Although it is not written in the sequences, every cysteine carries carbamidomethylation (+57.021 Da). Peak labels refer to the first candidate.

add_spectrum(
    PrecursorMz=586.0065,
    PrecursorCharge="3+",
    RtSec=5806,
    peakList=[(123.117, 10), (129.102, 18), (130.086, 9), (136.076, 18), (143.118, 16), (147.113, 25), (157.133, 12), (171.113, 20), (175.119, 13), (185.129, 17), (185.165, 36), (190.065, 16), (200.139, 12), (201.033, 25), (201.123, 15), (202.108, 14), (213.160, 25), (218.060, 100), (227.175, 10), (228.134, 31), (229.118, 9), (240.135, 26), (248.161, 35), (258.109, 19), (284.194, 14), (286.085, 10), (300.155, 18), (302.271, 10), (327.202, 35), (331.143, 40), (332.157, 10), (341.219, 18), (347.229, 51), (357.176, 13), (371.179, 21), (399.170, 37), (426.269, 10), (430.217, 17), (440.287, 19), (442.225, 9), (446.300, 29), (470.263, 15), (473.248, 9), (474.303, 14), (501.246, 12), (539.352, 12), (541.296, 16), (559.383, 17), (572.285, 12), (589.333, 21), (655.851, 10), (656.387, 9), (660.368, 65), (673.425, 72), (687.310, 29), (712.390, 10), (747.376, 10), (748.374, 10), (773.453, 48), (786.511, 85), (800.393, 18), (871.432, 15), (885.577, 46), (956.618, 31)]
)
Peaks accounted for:
147.113: y(1) +K
248.161: y(2) +T
347.229: y(3) +V
446.300: y(4) +V
559.383: y(5) +L
673.425: y(6) +N
786.511: y(7) +L
885.577: y(8) +V
956.618: y(9) +A
218.060: b(2) +GC
331.143: b(3) +I
430.217: b(4) +V
501.246: b(5) +A
572.285: b(6) +A
687.310: b(7) +D
800.393: b(8) +L
871.432: b(9) +A
129.102: y(1)-H2O
130.086: y(1)-NH3
190.065: a(2)
143.118: internal VA-CO
157.133: internal LA-CO
171.113: internal VA
185.129: internal LA
185.165: internal IV-CO
200.139: internal LN-CO
201.123: internal VT
213.160: internal IV
228.134: internal LN
229.118: internal DL
258.109: internal AAD
300.155: internal ADL
327.202: internal VLN
341.219: internal LNL
357.176: internal VAAD
426.269: internal NLVV
440.287: internal VLNL
Potential peptides:
- GCIVAADLAVLNLVVTK: very strong
PTMs: only the fixed ones; Theoretical neutral mass: 1754.9964 Da; Precursor mass error: +0.7 ppm; Intensity explained: 68%; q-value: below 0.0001; Observed mass: 1754.998 Da; Order taken from the database: G1-C2

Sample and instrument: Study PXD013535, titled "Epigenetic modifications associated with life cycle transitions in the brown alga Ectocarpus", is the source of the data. The biological source of the sample is Ectocarpus siliculosus. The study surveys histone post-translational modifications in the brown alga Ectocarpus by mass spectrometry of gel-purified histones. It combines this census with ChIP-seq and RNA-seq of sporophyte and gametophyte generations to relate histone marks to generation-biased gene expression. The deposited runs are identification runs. Recorded for this sample: strain: Ec32; material: histones from isolated nuclei; extract: acid-extracted histones, SDS-PAGE gel band, protease digest. Proteolytic enzyme: trypsin. Spectra were acquired by HCD fragmentation; the instrument was Q Exactive HF-X.